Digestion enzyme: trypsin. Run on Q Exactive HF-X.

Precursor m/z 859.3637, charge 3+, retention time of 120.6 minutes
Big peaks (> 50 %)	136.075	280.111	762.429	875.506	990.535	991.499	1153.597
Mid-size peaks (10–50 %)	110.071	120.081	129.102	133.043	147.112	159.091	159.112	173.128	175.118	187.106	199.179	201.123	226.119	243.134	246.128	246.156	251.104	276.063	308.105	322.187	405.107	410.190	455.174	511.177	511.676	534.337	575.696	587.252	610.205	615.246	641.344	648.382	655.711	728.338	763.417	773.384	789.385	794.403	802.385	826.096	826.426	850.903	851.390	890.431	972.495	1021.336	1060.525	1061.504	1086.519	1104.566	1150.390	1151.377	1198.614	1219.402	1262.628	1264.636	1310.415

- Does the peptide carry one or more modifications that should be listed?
  Affirmative: carbamidomethylation on C1, carbamidomethylation on C4 and carbamidomethylation on C10.

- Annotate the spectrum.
  y1 at 175.118; y2 at 322.187; y4 at 534.337; y5 at 648.382; y6 at 762.429; y7 at 875.506; y8 at 990.535; y9 at 1153.597; b2 at 276.063; b3 at 405.107; b8 at 1021.336; b8++ at 511.177; b9 at 1150.390; b9++ at 575.696; b10 at 1310.415; b10++ at 655.711; a1 at 133.043; Imm-F at 120.081; Imm-Y at 136.075; b8++ isotope at 511.676

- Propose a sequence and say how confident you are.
  C(+57.02)DEC(+57.02)DRNAEC(+57.02)IYDINNLVFR (90%)